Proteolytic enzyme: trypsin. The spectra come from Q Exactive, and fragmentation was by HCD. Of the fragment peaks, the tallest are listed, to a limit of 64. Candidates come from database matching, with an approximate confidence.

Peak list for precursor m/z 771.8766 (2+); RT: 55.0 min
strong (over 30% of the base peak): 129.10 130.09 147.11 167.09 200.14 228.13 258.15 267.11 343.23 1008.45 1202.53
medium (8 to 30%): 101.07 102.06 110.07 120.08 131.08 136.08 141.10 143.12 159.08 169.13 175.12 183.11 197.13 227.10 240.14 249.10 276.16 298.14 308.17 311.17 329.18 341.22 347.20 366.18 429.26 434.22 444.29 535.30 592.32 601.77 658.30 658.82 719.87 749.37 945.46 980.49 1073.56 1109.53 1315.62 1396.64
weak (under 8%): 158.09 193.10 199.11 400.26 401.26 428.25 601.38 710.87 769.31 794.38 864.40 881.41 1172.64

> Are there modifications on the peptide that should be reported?
Yes. To report: carbamidomethylation on H4.

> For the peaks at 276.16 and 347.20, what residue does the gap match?
It works out to 71.04, which fits alanine (A) (residue mass 71.04).

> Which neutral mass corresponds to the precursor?
The expression (m/z − 1.00728) × 2 evaluates to 1541.739 Da.

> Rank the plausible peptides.
NIIH(+57.02)GSDSVESAEK
Estimated confidence: 0.90
Alternative assignments: none found

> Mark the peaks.
147.11 y1, 276.16 y2, 347.20 y3, 434.22 y4, 749.37 y7, 864.40 y8, 1008.45 y10, 1202.53 y11, 601.77 y11^2+, 1315.62 y12, 658.30 y12^2+, 228.13 b2, 341.22 b3, 535.30 b4, 592.32 b5, 794.38 b7, 881.41 b8, 980.49 b9, 1109.53 b10, 1396.64 b13, 129.10 y1-H2O, 130.09 y1-NH3, 258.15 y2-H2O, 329.18 y3-H2O, 366.18 y7-H2O^2+, 200.14 a2, 131.08 SA-CO internal, 159.08 SA internal, 308.17 IH(+57.02) internal, 102.06 immonium E, 110.07 immonium H

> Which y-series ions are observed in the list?
y1, y2, y3, y4, y7, y8, y10, y11 and y12.